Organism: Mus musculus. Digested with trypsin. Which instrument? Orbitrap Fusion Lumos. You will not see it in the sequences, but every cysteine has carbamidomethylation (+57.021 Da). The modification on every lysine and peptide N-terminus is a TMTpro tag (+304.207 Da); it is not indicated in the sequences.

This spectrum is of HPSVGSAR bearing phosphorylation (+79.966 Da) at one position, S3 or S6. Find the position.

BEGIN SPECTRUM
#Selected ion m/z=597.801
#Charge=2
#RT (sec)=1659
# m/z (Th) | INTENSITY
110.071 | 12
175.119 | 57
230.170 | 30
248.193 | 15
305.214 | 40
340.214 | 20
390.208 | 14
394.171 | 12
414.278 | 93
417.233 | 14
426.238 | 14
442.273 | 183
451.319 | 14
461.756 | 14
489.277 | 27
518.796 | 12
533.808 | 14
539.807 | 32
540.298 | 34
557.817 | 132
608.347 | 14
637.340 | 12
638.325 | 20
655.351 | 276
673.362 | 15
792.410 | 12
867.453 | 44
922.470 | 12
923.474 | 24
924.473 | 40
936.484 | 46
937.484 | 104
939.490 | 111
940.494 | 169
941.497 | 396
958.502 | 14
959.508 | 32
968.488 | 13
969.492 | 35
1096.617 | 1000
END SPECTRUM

The site is S3: HPS(+79.97)VGSAR. Supporting ion data: y(4) at 390.208 and y(5) at 489.277. Fit: S3, not S6.

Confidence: very strong, 99%
Explained peaks: 175.119 = y(1); 390.208 = y(4); 489.277 = y(5); 442.273 = b(1); 655.351 = y(7)-H3PO4; 608.347 = b(3)-H3PO4; 426.238 = b(6)-H3PO4 2+; 461.756 = b(7)-H3PO4 2+; 414.278 = a(1); 110.071 = immonium H; 305.214 = cleaved tag